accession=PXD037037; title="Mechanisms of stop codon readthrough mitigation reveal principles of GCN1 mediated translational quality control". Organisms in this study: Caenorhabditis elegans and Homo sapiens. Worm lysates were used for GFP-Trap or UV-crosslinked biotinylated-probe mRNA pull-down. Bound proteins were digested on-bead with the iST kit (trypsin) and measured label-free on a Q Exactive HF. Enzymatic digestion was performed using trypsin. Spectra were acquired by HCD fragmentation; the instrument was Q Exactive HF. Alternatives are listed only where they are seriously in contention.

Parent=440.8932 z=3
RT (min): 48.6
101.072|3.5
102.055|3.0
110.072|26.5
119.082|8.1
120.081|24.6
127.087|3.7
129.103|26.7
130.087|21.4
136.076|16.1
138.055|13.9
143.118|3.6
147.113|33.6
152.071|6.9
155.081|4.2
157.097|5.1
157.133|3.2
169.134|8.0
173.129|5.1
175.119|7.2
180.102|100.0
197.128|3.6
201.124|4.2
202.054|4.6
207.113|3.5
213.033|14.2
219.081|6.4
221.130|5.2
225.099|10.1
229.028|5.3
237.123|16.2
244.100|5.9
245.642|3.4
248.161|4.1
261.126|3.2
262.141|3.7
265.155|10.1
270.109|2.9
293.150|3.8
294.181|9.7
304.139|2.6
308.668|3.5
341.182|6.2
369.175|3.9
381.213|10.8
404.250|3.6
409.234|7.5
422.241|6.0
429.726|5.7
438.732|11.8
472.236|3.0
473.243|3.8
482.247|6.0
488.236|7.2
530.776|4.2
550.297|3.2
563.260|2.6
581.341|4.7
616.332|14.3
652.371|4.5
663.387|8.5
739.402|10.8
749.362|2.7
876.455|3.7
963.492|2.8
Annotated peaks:
m/z 147.113: y1+
m/z 294.181: y2+
m/z 381.213: y3+
m/z 652.371: y6+
m/z 739.402: y7+
m/z 876.455: y8+
m/z 438.732: y8++
m/z 963.492: y9+
m/z 482.247: y9++
m/z 530.776: y10++
m/z 261.126: b2+
m/z 129.103: y1-H2O+
m/z 130.087: y1-NH3+
m/z 429.726: y8-H2O++
m/z 473.243: y9-H2O++
m/z 197.128: b2-CH4SO+
m/z 110.072: immonium H
m/z 120.081: immonium F
Best candidate: LM[Oxidation]PSHSATVSFK
Reliability: high, 99%
Theoretical neutral mass: 1319.6544 Da
Explained intensity: 36%
Cleavages seen: 8 of 11
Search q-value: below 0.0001
Protein's organism: Caenorhabditis elegans
Measured neutral mass: 1319.658 Da